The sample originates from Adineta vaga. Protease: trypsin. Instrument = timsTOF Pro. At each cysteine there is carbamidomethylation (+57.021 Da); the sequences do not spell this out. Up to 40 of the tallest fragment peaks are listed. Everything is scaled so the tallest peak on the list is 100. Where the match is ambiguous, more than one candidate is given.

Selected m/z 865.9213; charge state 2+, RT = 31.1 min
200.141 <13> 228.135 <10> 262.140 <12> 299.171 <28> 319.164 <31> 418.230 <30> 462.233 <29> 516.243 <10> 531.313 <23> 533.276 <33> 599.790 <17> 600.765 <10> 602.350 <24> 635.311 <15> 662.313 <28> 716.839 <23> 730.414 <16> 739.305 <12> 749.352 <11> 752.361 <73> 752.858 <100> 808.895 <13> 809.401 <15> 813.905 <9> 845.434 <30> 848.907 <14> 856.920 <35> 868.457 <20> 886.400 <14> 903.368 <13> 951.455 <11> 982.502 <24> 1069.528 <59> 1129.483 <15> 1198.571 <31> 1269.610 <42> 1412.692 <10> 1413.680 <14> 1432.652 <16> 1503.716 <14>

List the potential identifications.
NIAYAESHDQALVGDK
Estimated probability: 99%

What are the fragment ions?
y14 2+ isotope (752.858); y14 2+ (752.361); y10 (1069.528); y12 (1269.610); prec-H2O 2+ (856.920); b5 (533.276); y3 (319.164); y11 (1198.571); y4 (418.230); y8 (845.434); b4 (462.233); b6 (662.313); b3 (299.171); y9 (982.502); y6 (602.350); y5 (531.313); y13 2+ (716.839); y11 2+ (599.790); y13 (1432.652); y7 (730.414); y12 2+ (635.311); b10 (1129.483); y15 2+ isotope (809.401); b8 (886.400); y14 (1503.716); a2 (200.141); y15 2+ (808.895); y2 (262.140); b7 (749.352); b11 2+ (600.765); b2 (228.135); b13 (1412.692); b5-NH3 (516.243)

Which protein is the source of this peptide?
1,4-alpha-glucan branching enzyme (XAT740_LOCUS49845, A0A816C450, Adineta ricciae), residues 1205 to 1220; number of other genes with the same peptide: 2.